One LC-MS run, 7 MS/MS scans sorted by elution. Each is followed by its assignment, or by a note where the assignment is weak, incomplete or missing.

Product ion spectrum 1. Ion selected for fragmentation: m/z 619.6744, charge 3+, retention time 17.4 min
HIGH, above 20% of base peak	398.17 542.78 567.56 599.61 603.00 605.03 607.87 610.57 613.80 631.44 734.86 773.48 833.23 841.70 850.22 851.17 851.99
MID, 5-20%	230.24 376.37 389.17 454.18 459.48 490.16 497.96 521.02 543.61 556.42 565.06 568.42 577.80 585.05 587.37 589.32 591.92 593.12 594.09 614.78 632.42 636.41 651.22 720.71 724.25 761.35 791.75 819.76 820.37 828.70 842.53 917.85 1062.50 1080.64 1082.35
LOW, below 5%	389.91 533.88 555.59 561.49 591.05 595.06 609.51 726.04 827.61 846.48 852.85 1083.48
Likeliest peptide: (tmt)-K(tmt)GESQTDIEITR with a sodium ion in place of a proton (+21.982 Da) (unlocalised) 90%
Precursor neutral mass: 1856.001 Da
Fragment matches: 389.17 -> y(3) | 631.44 -> y(5) | 542.78 -> y(9) 2+ | 587.37 -> b(1) | 773.48 -> b(3) | 734.86 -> b(9) 2+ | 791.75 -> b(10) 2+ | 605.03 -> b(7)-H2O 2+ | 833.23 -> b(11)-H2O 2+ | 632.42 -> y(5) iso1

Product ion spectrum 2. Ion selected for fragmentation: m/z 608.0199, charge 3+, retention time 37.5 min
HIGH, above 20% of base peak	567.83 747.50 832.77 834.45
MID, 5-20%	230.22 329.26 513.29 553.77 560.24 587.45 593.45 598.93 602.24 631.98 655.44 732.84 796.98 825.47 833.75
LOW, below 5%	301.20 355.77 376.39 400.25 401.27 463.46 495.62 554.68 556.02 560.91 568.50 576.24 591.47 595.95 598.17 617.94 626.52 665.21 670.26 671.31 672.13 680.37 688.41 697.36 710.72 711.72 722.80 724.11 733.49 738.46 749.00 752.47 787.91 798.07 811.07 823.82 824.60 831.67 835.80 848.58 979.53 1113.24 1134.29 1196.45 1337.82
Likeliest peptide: (tmt)-VALIAQTGEQPSK(tmt) plus a sodium ion in place of a proton (+21.982 Da), site not determined 90%
Protein match: Protein 4.2 (Epb42, P49222)
Precursor neutral mass: 1821.038 Da
Fragment matches: 376.39 -> y(1) | 560.24 -> y(3) | 688.41 -> y(4) | 598.93 -> y(9) 2+ | 655.44 -> y(10) 2+ | 711.72 -> y(11) 2+ | 747.50 -> y(12) 2+ | 329.26 -> b(1) | 400.25 -> b(2) | 513.29 -> b(3) | 626.52 -> b(4) | 825.47 -> b(6) | 567.83 -> b(9) 2+ | 631.98 -> b(10) 2+ | 724.11 -> b(12) 2+ | 301.20 -> a(1) | 602.24 -> p-H2O 3+

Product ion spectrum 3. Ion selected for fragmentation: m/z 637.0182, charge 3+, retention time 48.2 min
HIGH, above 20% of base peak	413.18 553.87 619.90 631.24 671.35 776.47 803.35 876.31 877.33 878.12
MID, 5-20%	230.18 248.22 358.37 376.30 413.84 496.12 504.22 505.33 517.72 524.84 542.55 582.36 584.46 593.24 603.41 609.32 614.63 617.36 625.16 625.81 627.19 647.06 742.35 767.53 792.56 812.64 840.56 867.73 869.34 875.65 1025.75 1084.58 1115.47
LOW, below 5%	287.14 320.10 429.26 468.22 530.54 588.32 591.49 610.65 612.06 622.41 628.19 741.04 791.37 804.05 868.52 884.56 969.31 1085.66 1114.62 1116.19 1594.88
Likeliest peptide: not identified
Precursor neutral mass: 1908.033 Da

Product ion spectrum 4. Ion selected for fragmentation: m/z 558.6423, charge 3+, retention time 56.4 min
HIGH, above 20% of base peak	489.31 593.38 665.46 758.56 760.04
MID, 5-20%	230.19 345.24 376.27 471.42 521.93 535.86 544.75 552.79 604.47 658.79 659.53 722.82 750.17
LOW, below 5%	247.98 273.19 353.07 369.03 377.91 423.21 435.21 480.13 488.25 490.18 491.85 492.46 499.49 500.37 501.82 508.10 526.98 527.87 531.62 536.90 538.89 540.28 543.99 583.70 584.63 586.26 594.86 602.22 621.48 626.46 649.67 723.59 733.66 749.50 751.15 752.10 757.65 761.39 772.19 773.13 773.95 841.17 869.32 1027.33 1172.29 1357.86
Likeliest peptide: (tmt)-DYIALNEDLK(tmt) with a sodium ion in place of a proton (+21.982 Da); the site is not settled 45%; or (tmt)-DYLALNEDLK(tmt) + a sodium ion in place of a proton (+21.982 Da) (site open) 45%
The sequence fits with Ile and with Leu.
Precursor neutral mass: 1672.905 Da
Fragment matches, assuming the first: 376.27 -> y(1) | 489.31 -> y(2) | 435.21 -> y(5) 2+ | 491.85 -> y(6) 2+ | 665.46 -> y(9) 2+ | 345.24 -> b(1) | 621.48 -> b(3) | 471.42 -> y(2)-H2O | 593.38 -> a(3) or b(8) 2+ | 552.79 -> p-H2O 3+

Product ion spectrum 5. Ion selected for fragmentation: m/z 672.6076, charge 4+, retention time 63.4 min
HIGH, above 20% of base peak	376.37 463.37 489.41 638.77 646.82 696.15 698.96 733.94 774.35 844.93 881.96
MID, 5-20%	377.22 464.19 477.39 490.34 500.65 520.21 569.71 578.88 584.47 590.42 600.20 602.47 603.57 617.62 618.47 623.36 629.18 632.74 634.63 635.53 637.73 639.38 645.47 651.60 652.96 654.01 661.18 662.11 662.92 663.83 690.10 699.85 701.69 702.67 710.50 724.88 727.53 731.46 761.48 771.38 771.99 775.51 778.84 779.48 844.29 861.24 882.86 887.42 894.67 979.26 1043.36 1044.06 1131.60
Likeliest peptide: unassigned
Precursor neutral mass: 2686.401 Da

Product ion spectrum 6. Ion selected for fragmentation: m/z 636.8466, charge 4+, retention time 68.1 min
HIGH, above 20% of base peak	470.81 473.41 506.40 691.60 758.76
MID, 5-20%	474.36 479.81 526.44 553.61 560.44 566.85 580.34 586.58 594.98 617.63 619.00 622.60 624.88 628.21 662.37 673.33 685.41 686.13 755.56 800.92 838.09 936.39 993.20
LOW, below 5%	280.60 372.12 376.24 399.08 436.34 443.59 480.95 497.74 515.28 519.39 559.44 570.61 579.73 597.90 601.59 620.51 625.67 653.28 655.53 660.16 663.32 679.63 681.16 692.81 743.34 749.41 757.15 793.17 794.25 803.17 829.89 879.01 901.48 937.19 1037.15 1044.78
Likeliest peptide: (tmt)-AAENGAQSAPLPLEGVDISPK(tmt), carrying a sodium ion in place of a proton (+21.982 Da) at an undetermined site 90%
Protein match: Peptidyl-prolyl cis-trans isomerase FKBP4 (Fkbp4, P30416)
Precursor neutral mass: 2543.357 Da
Fragment matches: 376.24 -> y(1) | 473.41 -> y(2) | 560.44 -> y(3) | 673.33 -> y(4) | 758.76 -> y(12) 2+ | 743.34 -> b(6) | 470.81 -> b(8)-H2O 2+ | 474.36 -> y(2) iso1

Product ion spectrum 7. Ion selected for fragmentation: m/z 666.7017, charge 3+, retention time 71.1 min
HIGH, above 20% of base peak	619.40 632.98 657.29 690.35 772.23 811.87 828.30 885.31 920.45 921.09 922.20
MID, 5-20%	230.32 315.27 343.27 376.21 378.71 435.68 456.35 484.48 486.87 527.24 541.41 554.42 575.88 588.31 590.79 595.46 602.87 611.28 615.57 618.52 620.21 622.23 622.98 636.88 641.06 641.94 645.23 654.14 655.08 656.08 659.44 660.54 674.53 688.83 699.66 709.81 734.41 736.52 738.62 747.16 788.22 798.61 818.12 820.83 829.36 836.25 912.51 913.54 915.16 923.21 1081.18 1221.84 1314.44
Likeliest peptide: (tmt)-IIAFVGSPVEDNEK(tmt) with a sodium ion in place of a proton (+21.982 Da) (unlocalised) 90%
Precursor neutral mass: 1997.083 Da
Fragment matches: 376.21 -> y(1) | 619.40 -> y(3) | 734.41 -> y(4) | 885.31 -> y(5) | 541.41 -> y(7) 2+ | 736.52 -> y(11) 2+ | 772.23 -> y(12) 2+ | 828.30 -> y(13) 2+ | 343.27 -> b(1) | 456.35 -> b(2) | 674.53 -> b(4) | 632.98 -> b(10) 2+ | 690.35 -> b(11) 2+ | 811.87 -> b(13) 2+ | 575.88 -> y(8)-H2O 2+ | 738.62 -> b(12)-H2O 2+ | 315.27 -> a(1) | 620.21 -> y(3) iso1

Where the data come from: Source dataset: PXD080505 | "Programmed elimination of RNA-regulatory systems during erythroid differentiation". Organisms in this study: Homo sapiens and Mus musculus. The study asks how the CTLH (GID) ubiquitin ligase complex, directed by YPEL5, eliminates RNA-regulatory proteins during late erythropoiesis. These runs are the 12 basic reversed-phase fractions of one TMT-multiplexed proteomics experiment on sorted blood reticulocytes, apparently comparing mice deficient in UBE2H or MAEA (CTLH pathway components) with controls. Sample conditions: material: sorted blood reticulocytes; method: TMT multiplexed, SPS-MS3 with FAIMS; fraction: BPRP fraction 01. Proteolytic enzyme: trypsin. Method used for fragmentation: CID. Fragment masses are of low resolution, good to about 0.5 m/z.